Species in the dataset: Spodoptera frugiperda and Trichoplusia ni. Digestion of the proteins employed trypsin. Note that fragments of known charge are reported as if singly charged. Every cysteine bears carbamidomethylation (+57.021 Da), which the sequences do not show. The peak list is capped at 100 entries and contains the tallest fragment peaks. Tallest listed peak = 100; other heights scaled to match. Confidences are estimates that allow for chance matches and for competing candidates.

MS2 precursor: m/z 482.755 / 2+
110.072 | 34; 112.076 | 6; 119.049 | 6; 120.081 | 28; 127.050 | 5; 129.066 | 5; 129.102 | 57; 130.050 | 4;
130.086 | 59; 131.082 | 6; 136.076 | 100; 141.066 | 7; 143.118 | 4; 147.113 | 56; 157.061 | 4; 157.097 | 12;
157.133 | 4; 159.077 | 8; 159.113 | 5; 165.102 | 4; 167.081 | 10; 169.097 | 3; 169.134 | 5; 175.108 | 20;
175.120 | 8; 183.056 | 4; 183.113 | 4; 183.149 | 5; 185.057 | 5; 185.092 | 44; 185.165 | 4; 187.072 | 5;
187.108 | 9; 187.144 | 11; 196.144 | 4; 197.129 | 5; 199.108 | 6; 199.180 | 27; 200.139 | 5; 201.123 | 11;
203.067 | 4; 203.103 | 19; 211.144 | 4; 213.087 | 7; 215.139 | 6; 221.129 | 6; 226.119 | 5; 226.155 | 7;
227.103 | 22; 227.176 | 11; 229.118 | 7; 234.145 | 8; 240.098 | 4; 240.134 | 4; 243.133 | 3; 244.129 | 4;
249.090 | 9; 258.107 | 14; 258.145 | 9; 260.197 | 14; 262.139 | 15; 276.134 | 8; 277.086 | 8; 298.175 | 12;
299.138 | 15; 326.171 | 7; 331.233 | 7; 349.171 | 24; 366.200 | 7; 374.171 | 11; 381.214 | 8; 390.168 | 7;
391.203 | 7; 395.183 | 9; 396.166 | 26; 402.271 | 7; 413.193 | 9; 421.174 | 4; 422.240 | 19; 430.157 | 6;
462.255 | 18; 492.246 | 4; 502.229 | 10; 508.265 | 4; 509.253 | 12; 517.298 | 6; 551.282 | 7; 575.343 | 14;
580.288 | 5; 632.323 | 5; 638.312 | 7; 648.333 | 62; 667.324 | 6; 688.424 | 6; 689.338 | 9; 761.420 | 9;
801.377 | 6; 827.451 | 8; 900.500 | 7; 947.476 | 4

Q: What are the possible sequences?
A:
1) M(ox)ELLLSDK 99%

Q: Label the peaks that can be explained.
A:
- 129.102: y1-H2O
- 130.086: y1-NH3
- 147.113: y1
- 213.087: b2-CH4SO
- 244.129: y2-H2O
- 249.090: a2
- 262.139: y2
- 277.086: b2
- 326.171: b3-CH4SO
- 349.171: y3
- 390.168: b3
- 462.255: y4
- 575.343: y5
- 688.424: y6

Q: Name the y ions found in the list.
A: y1, y2, y3, y4, y5 and y6.

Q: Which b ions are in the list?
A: b2 and b3.

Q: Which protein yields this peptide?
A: Uncharacterized protein LOC118264236 (LOC118264236, A0A9R0CXH9, Spodoptera frugiperda), residues 250 to 257; it is shared, with other genes numbering 2.

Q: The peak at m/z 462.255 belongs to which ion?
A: It is y4 at m/z 462.255: the last 4 residues (LSDK), charge 1+.